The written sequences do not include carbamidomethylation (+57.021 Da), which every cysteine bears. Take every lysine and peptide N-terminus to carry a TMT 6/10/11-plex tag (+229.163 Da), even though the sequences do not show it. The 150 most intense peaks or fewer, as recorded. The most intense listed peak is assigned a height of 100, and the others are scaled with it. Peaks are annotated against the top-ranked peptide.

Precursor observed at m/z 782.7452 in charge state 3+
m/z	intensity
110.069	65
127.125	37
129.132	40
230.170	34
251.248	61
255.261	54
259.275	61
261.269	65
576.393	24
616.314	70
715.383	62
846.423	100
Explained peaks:
immonium H	110.069
reporter ion	127.125
reporter ion	129.132
whole tag	230.170
y3	576.393
b4	616.314
b5	715.383
b6	846.423
Best match: EAADVMHIGSQCELSLK (prob. 90%)
Modifications: only the fixed ones
Precursor error: +0.5 ppm
Intensity explained: 64%
Backbone bonds with an ion: 4 of 16
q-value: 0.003
Protein: Calponin-homology (CH) domain-containing protein (MGAL_10B092334B, A0A8B6CEG0)
Location: 2262-2278
Organism: Mytilus galloprovincialis
Neutral mass: 2345.214 Da

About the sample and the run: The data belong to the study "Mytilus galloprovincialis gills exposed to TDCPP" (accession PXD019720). Sample from Mytilus galloprovincialis. Conditions of this sample: run type: fraction series; material: gills; mixed conditions: control, solvent control (acetone) and TDCPP 10 µg/L at 7 and 28 days; extract: high pH reversed-phase peptide fraction; fraction: fraction 4. Protein cleavage by trypsin. The measurements were made on LTQ Orbitrap Elite.